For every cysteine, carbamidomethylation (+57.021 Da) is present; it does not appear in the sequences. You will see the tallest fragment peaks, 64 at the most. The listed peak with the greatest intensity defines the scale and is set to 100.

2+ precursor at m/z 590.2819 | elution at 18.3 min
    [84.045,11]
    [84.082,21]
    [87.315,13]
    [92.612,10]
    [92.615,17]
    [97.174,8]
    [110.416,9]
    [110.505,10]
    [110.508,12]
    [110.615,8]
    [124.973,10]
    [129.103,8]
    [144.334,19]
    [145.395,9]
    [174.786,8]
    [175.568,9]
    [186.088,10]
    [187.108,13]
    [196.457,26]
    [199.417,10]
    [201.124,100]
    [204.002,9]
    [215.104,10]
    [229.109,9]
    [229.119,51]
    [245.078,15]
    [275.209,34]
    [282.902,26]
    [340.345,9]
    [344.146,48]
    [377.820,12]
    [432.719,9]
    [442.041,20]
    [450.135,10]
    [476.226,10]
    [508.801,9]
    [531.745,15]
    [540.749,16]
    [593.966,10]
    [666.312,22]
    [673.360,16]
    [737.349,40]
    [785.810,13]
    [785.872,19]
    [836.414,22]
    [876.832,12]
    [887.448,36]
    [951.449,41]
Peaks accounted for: 275.209 (y2) | 666.312 (y5) | 737.349 (y6) | 836.414 (y7) | 951.449 (y8) | 476.226 (y8(2+)) | 540.749 (y9(2+)) | 229.119 (b2) | 344.146 (b3) | 129.103 (y1-18) | 887.448 (y8-64) | 531.745 (y9-18(2+)) | 201.124 (a2) | 187.108 (int DV-28) | 215.104 (int DV) | 245.078 (int ED) | 84.045 (Imm-E-18) | 84.082 (Imm-K-17)
First choice: VEDVAEM(ox)DKK
Confidence: near certain
Modified residues: oxidation on M7; Error: +0.3 ppm; Explained intensity: 58%; Bond coverage: 6 of 9; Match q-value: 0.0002; Organism: Sparus aurata; Observed mass: 1178.549 Da

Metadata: Origin (species): Sparus aurata. Experimental condition: material: skin mucus; treatment: repeated net-handling. The protease here was trypsin. Tandem mass spectra were obtained on Q Exactive.